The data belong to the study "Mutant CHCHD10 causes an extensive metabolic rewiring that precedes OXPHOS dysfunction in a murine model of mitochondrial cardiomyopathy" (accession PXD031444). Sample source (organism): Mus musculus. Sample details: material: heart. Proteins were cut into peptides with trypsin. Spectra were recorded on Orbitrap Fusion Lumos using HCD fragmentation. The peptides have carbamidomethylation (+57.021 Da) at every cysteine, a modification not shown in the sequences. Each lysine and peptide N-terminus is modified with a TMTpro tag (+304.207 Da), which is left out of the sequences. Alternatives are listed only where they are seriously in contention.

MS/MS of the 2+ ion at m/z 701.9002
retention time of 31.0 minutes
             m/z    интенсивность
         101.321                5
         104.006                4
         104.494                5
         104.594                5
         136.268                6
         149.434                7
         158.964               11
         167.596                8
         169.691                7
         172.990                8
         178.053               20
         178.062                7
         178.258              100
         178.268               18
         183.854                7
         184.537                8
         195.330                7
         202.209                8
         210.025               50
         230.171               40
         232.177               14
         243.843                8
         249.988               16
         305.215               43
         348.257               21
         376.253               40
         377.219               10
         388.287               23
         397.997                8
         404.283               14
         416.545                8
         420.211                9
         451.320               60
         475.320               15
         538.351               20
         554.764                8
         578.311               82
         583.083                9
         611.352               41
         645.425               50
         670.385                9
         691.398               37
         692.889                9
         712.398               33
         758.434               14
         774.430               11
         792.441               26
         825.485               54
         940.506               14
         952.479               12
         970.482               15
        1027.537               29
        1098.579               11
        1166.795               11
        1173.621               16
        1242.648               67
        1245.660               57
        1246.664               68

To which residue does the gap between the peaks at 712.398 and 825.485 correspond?
A gap of 113.087 fits leucine or isoleucine (L/I), residue mass 113.084.

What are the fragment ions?
451.320 -> y1 +K, 611.352 -> y2 +C, 712.398 -> y3 +T, 825.485 -> y4 +L, 940.506 -> y5 +D, 1027.537 -> y6 +S, 376.253 -> b1 +A, 578.311 -> b3 +SD, 691.398 -> b4 +L, 792.441 -> b5 +T, 952.479 -> b6 +C, 774.430 -> b5-H2O, 348.257 -> a1, 692.889 -> p-H2O++, 305.215 -> whole tag

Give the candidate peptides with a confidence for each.
ASDLTCK (0.99)

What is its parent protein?
Probable proline--tRNA ligase, mitochondrial (Pars2, Q8CFI5), residues 63 to 69.

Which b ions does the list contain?
b1, b3, b4, b5 and b6.